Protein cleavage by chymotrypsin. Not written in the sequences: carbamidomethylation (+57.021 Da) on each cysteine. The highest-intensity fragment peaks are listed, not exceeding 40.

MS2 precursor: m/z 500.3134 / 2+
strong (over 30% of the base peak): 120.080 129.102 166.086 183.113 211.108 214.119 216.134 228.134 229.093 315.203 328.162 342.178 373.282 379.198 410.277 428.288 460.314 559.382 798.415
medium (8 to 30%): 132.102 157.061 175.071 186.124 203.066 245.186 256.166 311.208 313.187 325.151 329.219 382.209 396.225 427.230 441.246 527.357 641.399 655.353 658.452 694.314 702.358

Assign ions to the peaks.
y1 +L 132.102 | y2 +L 245.186 | y3 +K 373.282 | y4 +S 460.314 | y5 +V 559.382 | y6 +V 658.452 | b2 +IN 228.134 | b3 +N 342.178 | b4 +V 441.246 | b2-17 211.108 | b3-17 325.151 | internal-SKL-18 311.208 | internal-NVV 313.187 | internal-VSK 315.203 | internal-NNV 328.162 | internal-SKL 329.219 | internal-NNVV 427.230 | internal-VSKL 428.288

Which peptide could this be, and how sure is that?
INNVVSKLL
Estimated confidence: almost certain, 99%

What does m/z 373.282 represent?
The m/z 373.282 peak is y3, meaning the last 3 residues (KLL), charge 1+.

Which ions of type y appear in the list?
y1, y2, y3, y4, y5 and y6.

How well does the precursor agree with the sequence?
The theoretical m/z is 500.3135, which gives an error of -0.2 ppm.